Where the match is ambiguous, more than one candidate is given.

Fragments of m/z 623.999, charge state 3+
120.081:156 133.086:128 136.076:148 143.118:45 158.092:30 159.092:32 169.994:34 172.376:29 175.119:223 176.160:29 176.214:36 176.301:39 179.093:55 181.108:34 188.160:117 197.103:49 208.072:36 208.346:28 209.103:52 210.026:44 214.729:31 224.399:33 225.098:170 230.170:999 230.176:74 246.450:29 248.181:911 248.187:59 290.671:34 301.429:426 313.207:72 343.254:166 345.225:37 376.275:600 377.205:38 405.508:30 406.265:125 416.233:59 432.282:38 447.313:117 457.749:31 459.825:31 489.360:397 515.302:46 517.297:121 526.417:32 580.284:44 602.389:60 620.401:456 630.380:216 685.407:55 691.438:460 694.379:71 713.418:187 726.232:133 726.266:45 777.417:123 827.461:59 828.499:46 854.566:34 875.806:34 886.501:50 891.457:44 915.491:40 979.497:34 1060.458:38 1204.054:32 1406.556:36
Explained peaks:
| m/z | ion |
|---|---|
| 376.275 | y1 |
| 489.360 | y2 |
| 620.401 | y3 |
| 691.438 | y4 |
| 828.499 | y5 |
| 377.205 | b1 |
| 694.379 | b4 |
| 602.389 | y3-H2O |
| 517.297 | b3-CH4SO |
| 630.380 | b4-CH4SO |
| 777.417 | b5-CH4SO |
| 891.457 | b6-CH4SO |
| 120.081 | imm. F |
| 230.170 | intact tag |
Rank 1: (tmt)-M(ox)FGLM(ox)NSHAMLK(tmt)
Probability correct: 99%
Modified residues: a TMT 6/10/11-plex tag on the N-terminus, oxidation on M1, oxidation on M5 and a TMT 6/10/11-plex tag on K12 | Molecular formula: C76[13C]8H138N18[15N]2O21S3 | Monoisotopic mass: 1868.9717 Da | Share of listed intensity explained: 45% | Bonds covered: 7 of 11 | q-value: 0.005 | Taxon: Mus musculus

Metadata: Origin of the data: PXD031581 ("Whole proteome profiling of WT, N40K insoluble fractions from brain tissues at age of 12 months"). The sample analysed here came from Mus musculus. Sample conditions: run type: fraction series; material: hippocampus; time: 12 months of age; extract: RIPA-insoluble fraction (8 M urea, 2% SDS); tmt mix: wild type and N40K transgenic; fraction: 32. Enzyme used for proteolysis: trypsin. Fragmentation was carried out by HCD, with Q Exactive HF as the instrument.